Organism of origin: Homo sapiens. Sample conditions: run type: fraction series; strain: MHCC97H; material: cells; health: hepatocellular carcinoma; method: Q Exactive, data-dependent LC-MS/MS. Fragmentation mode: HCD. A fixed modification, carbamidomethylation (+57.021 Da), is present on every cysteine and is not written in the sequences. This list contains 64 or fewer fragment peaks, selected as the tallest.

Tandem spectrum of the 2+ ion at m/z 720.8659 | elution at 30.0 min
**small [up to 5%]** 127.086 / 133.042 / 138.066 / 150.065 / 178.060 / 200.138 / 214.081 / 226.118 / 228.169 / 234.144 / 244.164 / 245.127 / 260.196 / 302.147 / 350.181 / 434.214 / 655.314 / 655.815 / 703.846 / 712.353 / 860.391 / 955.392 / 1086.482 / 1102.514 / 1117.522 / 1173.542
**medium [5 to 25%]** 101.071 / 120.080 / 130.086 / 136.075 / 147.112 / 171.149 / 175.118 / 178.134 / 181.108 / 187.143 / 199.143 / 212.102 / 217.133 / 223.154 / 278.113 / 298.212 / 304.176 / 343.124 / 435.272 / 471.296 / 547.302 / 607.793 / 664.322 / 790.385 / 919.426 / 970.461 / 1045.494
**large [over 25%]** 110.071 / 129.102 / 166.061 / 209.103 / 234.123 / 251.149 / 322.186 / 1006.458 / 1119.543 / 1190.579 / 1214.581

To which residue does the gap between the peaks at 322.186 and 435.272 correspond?
The step is 113.086; leucine or isoleucine (L/I) has residue mass 113.084 and matches it.

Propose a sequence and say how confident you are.
IHALSENELCVR
Reliability: 0.99

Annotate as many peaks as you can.
110.071 -> immonium H; 133.042 -> immonium C(cam); 175.118 -> y1; 181.108 -> internal HA-CO; 209.103 -> internal HA; 223.154 -> a2; 251.149 -> b2; 304.176 -> b3-H2O; 322.186 -> b3; 434.214 -> y3; 435.272 -> b4; 547.302 -> y4; 655.314 -> y11-H2O²⁺; 655.815 -> y11-NH3²⁺; 664.322 -> y11²⁺; 712.353 -> p-NH3²⁺; 790.385 -> y6; 919.426 -> y7; 1006.458 -> y8; 1102.514 -> y9-NH3; 1119.543 -> y9; 1173.542 -> y10-NH3; 1190.579 -> y10

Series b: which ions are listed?
b2, b3 and b4.